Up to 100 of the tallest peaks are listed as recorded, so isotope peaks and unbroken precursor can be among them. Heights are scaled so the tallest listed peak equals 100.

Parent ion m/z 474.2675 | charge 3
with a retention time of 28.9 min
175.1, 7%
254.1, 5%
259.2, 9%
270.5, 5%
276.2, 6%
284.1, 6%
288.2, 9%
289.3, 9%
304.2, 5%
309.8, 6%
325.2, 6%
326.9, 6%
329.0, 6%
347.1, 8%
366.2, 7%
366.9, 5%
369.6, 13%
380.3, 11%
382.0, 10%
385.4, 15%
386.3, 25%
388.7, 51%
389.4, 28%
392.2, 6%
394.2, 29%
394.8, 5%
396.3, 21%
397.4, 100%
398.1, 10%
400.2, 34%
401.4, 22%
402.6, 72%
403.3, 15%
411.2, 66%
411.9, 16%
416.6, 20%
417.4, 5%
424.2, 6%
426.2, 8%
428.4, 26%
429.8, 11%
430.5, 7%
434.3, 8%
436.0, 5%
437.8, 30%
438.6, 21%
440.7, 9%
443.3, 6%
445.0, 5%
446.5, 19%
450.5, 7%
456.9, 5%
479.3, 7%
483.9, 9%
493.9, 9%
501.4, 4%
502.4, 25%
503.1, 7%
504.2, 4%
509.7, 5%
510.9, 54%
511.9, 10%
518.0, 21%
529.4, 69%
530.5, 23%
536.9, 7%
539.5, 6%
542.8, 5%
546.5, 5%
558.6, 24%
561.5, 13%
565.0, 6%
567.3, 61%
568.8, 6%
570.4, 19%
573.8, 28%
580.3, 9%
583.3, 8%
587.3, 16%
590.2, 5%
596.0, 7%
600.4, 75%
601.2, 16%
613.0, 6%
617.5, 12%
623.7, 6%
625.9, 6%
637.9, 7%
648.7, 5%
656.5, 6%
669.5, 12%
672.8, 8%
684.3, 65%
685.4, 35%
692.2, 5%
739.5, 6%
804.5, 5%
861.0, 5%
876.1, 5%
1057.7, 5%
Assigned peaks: y1 (175.1); y2 (288.2); y6++ (369.6); b6++ (411.2); b10+++ (416.6); y7++ (426.2); a3 (428.4); b7-H2O++ (437.8); b8++ (510.9); y4 (529.4); y4 isotope (530.5); b9++ (567.3); b4 (570.4); y5 (600.4); y5 isotope (601.2); b5 (684.3); b5 isotope (685.4)
Sequence: [Carbamidomethyl]-RLENNHAQLLR - more likely than not
Observed mass: 1419.781 Da

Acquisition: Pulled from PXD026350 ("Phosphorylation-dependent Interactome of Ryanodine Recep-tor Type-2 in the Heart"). The sample originates from Mus musculus. The study maps proteins that bind the cardiac ryanodine receptor RyR2 in mouse ventricles and asks how phosphorylation at serine 2814 changes these interactions. Wild-type ventricular lysates were pulled down with anti-RyR2 antibody, IgG isotype control or beads only. Parallel anti-RyR2 pull-downs were done from wild-type, S2814A (non-phosphorylatable) and S2814D (phosphomimetic) knock-in mice. Sample details: material: heart ventricle lysate. Protein digestion was performed with trypsin. Acquisition details: instrument LTQ Orbitrap Discovery, fragmentation CID. Fragment tolerance: 0.5 m/z.